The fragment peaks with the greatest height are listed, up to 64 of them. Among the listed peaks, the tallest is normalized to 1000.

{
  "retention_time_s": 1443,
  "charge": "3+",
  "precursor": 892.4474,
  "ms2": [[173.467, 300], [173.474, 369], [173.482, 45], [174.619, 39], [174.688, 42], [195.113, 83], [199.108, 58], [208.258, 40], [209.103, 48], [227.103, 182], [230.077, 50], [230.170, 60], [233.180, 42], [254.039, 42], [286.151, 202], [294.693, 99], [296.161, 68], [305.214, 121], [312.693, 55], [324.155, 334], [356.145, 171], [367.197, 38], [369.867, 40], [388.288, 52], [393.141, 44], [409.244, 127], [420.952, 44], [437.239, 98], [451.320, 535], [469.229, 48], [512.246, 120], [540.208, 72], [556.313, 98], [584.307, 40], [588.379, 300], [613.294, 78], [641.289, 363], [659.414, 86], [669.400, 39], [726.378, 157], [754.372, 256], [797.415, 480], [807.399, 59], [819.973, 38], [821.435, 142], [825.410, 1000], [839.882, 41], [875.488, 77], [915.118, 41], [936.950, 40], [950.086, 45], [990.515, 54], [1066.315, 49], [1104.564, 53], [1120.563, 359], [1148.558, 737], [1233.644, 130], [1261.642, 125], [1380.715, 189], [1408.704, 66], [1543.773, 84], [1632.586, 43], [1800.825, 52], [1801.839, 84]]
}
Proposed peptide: (ac)-SRPEELAPPEIFYNDSEAHK(itraq8)
Confidence: 99%
Other candidates: n/a
PTMs: acetylation on the N-terminus and an iTRAQ 8-plex tag on K20 | Elemental formula: C112[13C]7H179N30[15N]O39 | Mass error: +0.8 ppm | Explained intensity: 76% | Bonds covered: 14 of 19 | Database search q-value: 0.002 | Residues whose order the peaks leave open: S1-R2, P3-E4, P8-E10, S16-E17
Explained peaks:
451.32 → y1 +K(itraq8)
588.38 → y2 +H
294.69 → y2++
659.41 → y3 +A
875.49 → y5 +SE
990.52 → y6 +D
1104.56 → y7 +N
286.15 → b2 +(ac)-SR
512.25 → b4 +PE
641.29 → b5 +E
754.37 → b6 +L
825.41 → b7 +A
1148.56 → b10 +PPE
1261.64 → b11 +I
1408.70 → b12 +F
807.40 → b7-H2O
613.29 → a5
726.38 → a6
797.42 → a7
1120.56 → a10
1233.64 → a11
1380.72 → a12
195.11 → int(PP)
199.11 → int(PE-CO)
209.10 → int(AH)
227.10 → int(PE)
230.08 → int(ND)
324.16 → int(PPE)
356.15 → int(PEE)
393.14 → int(YND)
437.24 → int(PPEI)
469.23 → int(PEEL)
540.21 → int(FYND)
584.31 → int(PPEIF)
305.21 → tag ion

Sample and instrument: The sample was taken from Saccharomyces cerevisiae. Proteins were cut into peptides with trypsin. The technique used to fragment the peptides was HCD.